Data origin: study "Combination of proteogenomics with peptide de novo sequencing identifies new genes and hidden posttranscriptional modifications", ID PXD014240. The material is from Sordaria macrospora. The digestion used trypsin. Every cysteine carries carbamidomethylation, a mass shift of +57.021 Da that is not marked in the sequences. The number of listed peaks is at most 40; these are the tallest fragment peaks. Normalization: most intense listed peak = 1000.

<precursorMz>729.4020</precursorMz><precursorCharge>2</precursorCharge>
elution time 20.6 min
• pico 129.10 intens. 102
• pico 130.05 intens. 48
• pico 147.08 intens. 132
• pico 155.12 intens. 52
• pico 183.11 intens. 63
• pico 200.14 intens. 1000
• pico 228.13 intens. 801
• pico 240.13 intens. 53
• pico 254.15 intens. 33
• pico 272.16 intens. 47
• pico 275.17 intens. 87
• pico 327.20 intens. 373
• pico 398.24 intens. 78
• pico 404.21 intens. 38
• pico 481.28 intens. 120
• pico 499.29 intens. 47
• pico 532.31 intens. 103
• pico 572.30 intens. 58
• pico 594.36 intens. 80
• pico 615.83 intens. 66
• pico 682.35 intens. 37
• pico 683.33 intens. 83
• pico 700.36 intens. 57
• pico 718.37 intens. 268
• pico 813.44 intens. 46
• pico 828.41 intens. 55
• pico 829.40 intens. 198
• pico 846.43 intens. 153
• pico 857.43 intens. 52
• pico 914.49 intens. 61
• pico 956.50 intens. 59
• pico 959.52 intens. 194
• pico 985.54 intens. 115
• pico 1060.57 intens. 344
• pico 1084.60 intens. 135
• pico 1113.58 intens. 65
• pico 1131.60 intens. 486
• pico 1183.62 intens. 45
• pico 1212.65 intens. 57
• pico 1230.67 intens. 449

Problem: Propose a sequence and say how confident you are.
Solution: NIVATIQGEKEKQ, very high

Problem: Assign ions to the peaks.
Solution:
200.14,a2
228.13,b2
1131.60,y10
1230.67,y11
327.20,b3
1060.57,y9
718.37,y6
829.40,y7-NH3
959.52,y8
846.43,y7
147.08,y1
481.28,b5-H2O
532.31,y4
275.17,y2
594.36,b6-H2O
398.24,b4
615.83,y11^2
1212.65,y11-H2O
700.36,y6-H2O
828.41,y7-H2O
130.05,y1-NH3
499.29,b5
272.16,int(VAT)
404.21,y3
254.15,int(VAT-H2O)